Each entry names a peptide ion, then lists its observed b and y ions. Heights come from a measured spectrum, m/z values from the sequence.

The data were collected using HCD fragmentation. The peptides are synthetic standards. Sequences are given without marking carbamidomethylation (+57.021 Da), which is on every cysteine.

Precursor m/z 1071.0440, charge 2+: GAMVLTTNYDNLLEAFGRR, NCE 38
129.066 : 10 = b2,
175.119 : 510 = y1,
260.106 : 1000 = b3,
331.220 : 20 = y2,
359.175 : 470 = b4,
388.242 : 20 = y3,
472.259 : 50 = b5,
535.310 : 20 = y4,
538.304 : 300 = y9++,
573.307 : 30 = b6,
606.347 : 170 = y5,
674.354 : 50 = b7,
677.349 : 20 = y11++,
734.371 : 20 = y12++,
735.390 : 70 = y6,
835.418 : 30 = y14++,
848.474 : 50 = y7,
961.558 : 50 = y8,
1075.601 : 120 = y9,
1535.741 : 20 = b14

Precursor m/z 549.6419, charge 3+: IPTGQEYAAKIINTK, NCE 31
147.113 : 188 = y1,
211.144 : 106 = b2,
312.192 : 35 = b3,
358.737 : 200 = y6++,
369.213 : 12 = b4,
394.255 : 200 = y7++,
429.774 : 94 = y8++,
497.272 : 106 = b5,
511.306 : 47 = y9++,
575.827 : 35 = y10++,
626.314 : 588 = b6,
639.856 : 24 = y11++,
668.367 : 223 = y12++,
716.466 : 600 = y6,
718.891 : 494 = y13++,
767.417 : 1000 = y14++,
787.504 : 694 = y7,
789.378 : 294 = b7,
858.541 : 341 = y8,
860.415 : 282 = b8,
931.452 : 400 = b9,
1021.604 : 118 = y9,
1150.647 : 59 = y10,
1335.727 : 12 = y12

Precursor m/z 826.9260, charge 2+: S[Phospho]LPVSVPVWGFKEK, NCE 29
147.113 : 10 = y1,
276.155 : 20 = y2,
281.090 : 10 = b2,
378.142 : 20 = b3,
404.250 : 30 = y3,
477.211 : 30 = b4,
495.774 : 30 = y8++,
551.319 : 20 = y4,
588.824 : 30 = y10++,
608.340 : 80 = y5,
638.358 : 20 = y11++,
686.885 : 1000 = y12++,
743.427 : 40 = y13++,
794.420 : 100 = y6,
893.488 : 20 = y7,
990.541 : 980 = y8,
1089.609 : 120 = y9,
1176.641 : 310 = y10,
1275.710 : 120 = y11,
1372.762 : 90 = y12

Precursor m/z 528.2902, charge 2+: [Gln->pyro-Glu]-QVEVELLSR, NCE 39
175.119 : 250 = y1,
211.108 : 320 = b2,
262.151 : 420 = y2,
340.150 : 420 = b3,
375.235 : 430 = y3,
439.219 : 140 = b4,
488.319 : 630 = y4,
568.261 : 40 = b5,
617.362 : 1000 = y5,
716.430 : 280 = y6,
845.473 : 60 = y7

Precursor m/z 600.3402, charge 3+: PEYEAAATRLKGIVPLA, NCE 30
203.139 : 80 = y2,
227.103 : 530 = b2,
300.192 : 1000 = y3,
390.166 : 130 = b3,
399.260 : 60 = y4,
495.238 : 20 = b9++,
519.209 : 110 = b4,
551.780 : 10 = b10++,
590.246 : 70 = b5,
615.828 : 40 = b11++,
640.906 : 40 = y13++,
644.338 : 110 = b12++,
661.283 : 40 = b6,
700.880 : 140 = b13++,
705.427 : 30 = y14++,
750.414 : 310 = b14++,
786.959 : 170 = y15++,
851.480 : 80 = y16++,
1102.553 : 10 = b10

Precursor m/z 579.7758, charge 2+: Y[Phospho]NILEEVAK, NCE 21
147.113 : 80 = y1,
218.150 : 150 = y2,
317.218 : 70 = y3,
358.080 : 560 = b2,
446.261 : 150 = y4,
458.261 : 20 = y8++,
471.164 : 570 = b3,
575.304 : 540 = y5,
584.248 : 150 = b4,
688.388 : 1000 = y6,
713.291 : 60 = b5,
801.472 : 360 = y7,
842.333 : 40 = b6,
915.515 : 40 = y8,
941.402 : 60 = b7,
1012.439 : 40 = b8

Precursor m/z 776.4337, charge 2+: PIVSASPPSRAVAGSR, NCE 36
175.119 : 510 = y1,
211.144 : 1000 = b2,
310.213 : 270 = b3,
390.210 : 80 = y4,
397.245 : 80 = b4,
468.282 : 50 = b5,
499.281 : 350 = y10++,
542.797 : 60 = y11++,
555.314 : 150 = b6,
560.315 : 150 = y6,
578.315 : 60 = y12++,
621.831 : 70 = y13++,
671.365 : 230 = y14++,
727.907 : 100 = y15++,
997.554 : 180 = y10,
1155.623 : 60 = y12,
1242.655 : 70 = y13

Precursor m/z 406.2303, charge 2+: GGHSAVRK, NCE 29
115.050 : 10 = b2,
147.113 : 60 = y1,
252.109 : 350 = b3,
303.214 : 40 = y2,
333.178 : 180 = b7++,
339.141 : 100 = b4,
349.209 : 450 = y6++,
377.720 : 110 = y7++,
402.282 : 60 = y3,
410.178 : 20 = b5,
473.319 : 260 = y4,
509.247 : 10 = b6,
560.352 : 1000 = y5,
665.348 : 30 = b7

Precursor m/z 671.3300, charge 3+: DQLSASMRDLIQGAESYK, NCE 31
147.113 : 140 = y1,
244.093 : 840 = b2,
310.176 : 80 = y2,
357.177 : 100 = b3,
397.208 : 150 = y3,
444.209 : 20 = b4,
526.251 : 70 = y4,
597.288 : 20 = y5,
640.336 : 30 = y11++,
654.309 : 230 = y6,
705.856 : 50 = y12++,
749.372 : 190 = y13++,
782.368 : 140 = y7,
784.891 : 280 = y14++,
828.406 : 1000 = y15++,
884.949 : 750 = y16++,
895.452 : 70 = y8,
1008.536 : 20 = y9,
1117.531 : 60 = b10

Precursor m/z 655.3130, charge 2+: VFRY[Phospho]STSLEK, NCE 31
147.113 : 800 = y1,
247.144 : 20 = b2,
276.155 : 490 = y2,
389.239 : 140 = y3,
403.245 : 50 = b3,
461.197 : 50 = b7++,
476.271 : 110 = y4,
532.245 : 40 = y8++,
577.319 : 30 = y5,
582.260 : 40 = b9++,
605.779 : 150 = y9++,
664.351 : 10 = y6,
733.307 : 70 = b5,
834.355 : 120 = b6,
907.381 : 60 = y7,
921.387 : 330 = b7,
1034.471 : 460 = b8,
1063.482 : 30 = y8,
1163.513 : 1000 = b9

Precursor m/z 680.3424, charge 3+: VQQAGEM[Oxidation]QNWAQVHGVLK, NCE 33
147.113 : 250 = y1,
228.134 : 1000 = b2,
260.197 : 240 = y2,
356.193 : 200 = b3,
359.265 : 50 = y3,
416.287 : 450 = y4,
426.259 : 50 = y8++,
427.230 : 70 = b4,
519.298 : 40 = y9++,
553.346 : 480 = y5,
576.320 : 40 = y10++,
613.294 : 40 = b6,
640.349 : 40 = y11++,
652.414 : 280 = y6,
713.867 : 120 = y12++,
760.329 : 20 = b7,
778.388 : 70 = y13++,
780.473 : 310 = y7,
806.899 : 190 = y14++,
842.417 : 210 = y15++,
851.510 : 570 = y8,
888.388 : 30 = b8,
890.415 : 50 = b16++,
906.446 : 150 = y16++,
1037.589 : 280 = y9,
1151.632 : 160 = y10,
1279.691 : 70 = y11,
1426.726 : 30 = y12

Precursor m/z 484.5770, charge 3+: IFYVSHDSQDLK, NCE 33
147.113 : 530 = y1,
260.197 : 1000 = y2,
261.160 : 280 = b2,
375.224 : 80 = y3,
421.704 : 380 = y7++,
424.223 : 60 = b3,
465.220 : 780 = y8++,
503.282 : 40 = y4,
514.754 : 370 = y9++,
590.314 : 270 = y5,
596.286 : 610 = y10++,
669.820 : 350 = y11++,
705.341 : 440 = y6,
842.400 : 280 = y7,
929.432 : 850 = y8,
1028.501 : 280 = y9,
1191.564 : 20 = y10,
1192.527 : 40 = b10

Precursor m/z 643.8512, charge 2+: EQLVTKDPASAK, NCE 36
147.113 : 110 = y1,
218.150 : 90 = y2,
258.108 : 500 = b2,
305.182 : 150 = y3,
371.193 : 200 = b3,
376.219 : 50 = y4,
409.224 : 30 = y8++,
458.759 : 30 = y9++,
470.261 : 20 = b4,
473.272 : 1000 = y5,
515.301 : 40 = y10++,
535.280 : 10 = b10++,
571.309 : 20 = b5,
588.299 : 160 = y6,
716.394 : 100 = y7,
814.430 : 60 = b7,
817.441 : 380 = y8,
916.510 : 210 = y9,
1029.594 : 120 = y10

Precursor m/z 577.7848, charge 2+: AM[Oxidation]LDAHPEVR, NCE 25
175.119 : 130 = y1,
219.080 : 410 = b2,
274.187 : 420 = y2,
332.164 : 120 = b3,
354.693 : 60 = y6++,
412.206 : 40 = y7++,
447.191 : 120 = b4,
468.749 : 450 = y8++,
500.283 : 1000 = y4,
518.228 : 100 = b5,
542.266 : 210 = y9++,
637.342 : 310 = y5,
655.287 : 420 = b6,
708.379 : 320 = y6,
823.406 : 430 = y7,
881.382 : 230 = b8,
936.490 : 600 = y8,
980.451 : 50 = b9